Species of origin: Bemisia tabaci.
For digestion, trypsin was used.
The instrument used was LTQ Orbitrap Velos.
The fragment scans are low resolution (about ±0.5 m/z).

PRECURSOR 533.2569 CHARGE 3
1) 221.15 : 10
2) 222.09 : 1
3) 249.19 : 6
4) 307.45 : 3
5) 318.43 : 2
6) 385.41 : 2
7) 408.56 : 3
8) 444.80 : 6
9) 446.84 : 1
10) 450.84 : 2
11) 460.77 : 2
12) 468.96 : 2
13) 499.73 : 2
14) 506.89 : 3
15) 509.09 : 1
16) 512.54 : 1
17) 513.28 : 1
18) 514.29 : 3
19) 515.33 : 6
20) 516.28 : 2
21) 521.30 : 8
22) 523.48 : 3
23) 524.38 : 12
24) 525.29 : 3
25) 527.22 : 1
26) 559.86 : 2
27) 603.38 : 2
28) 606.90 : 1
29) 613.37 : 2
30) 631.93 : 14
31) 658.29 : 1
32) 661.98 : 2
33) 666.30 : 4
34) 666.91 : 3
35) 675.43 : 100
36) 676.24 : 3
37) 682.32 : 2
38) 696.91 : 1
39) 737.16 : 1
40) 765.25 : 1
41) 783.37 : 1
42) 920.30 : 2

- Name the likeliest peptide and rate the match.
  TFSGSSTDSDKPGRR - 99%

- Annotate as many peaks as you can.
  675.43 (y13^2), 631.93 (y12^2), 221.15 (a2), 249.19 (b2), 666.30 (y13-18^2), 408.56 (y7^2), 307.45 (y5^2), 450.84 (y13^3), 603.38 (y11^2), 559.86 (y10^2)

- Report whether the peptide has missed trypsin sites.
  n = 1; after R14.

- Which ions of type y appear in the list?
  y5, y7, y10, y11, y12 and y13.

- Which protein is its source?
  N-myc downstream regulated (BEMITA_LOCUS12857, A0A9P0CF62), residues 335 to 349.

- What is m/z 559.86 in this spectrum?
  The signal at m/z 559.86 corresponds to y10^2, namely the last 10 residues (STDSDKPGRR), charge 2+.